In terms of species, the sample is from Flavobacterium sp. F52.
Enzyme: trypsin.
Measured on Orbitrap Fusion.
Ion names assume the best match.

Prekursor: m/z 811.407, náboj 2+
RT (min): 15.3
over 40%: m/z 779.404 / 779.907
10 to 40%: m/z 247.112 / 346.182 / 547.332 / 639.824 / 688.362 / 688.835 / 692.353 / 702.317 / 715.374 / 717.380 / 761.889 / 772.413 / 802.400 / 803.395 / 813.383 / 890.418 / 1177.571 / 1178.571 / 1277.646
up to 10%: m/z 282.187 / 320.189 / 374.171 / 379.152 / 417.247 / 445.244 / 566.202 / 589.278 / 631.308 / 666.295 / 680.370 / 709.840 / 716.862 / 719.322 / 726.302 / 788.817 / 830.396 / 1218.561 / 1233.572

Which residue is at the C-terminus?
Lysine, K.

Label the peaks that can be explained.
1177.571 y11; 589.278 y11++; 688.362 y13++ +VV; 761.889 y14++ +M[+15.9949]; 247.112 b2 +VM[+15.9949]; 346.182 b3 +V; 445.244 b4 +V; 715.374 b7 +GNV; 830.396 b8 +D; 1218.561 b11 +NHH; 709.840 b13++ +LS; 890.418 y8-NH3; 813.383 b8-NH3; 417.247 a4; 779.404 parent-CH4SO++; 802.400 parent-H2O++; 779.907 parent-CH4SO++ iso1

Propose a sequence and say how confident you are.
* VM[+15.9949]VVGNVDNHHLSGK (prob. 99%)

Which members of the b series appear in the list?
b2, b3, b4, b7, b8, b11 and b13.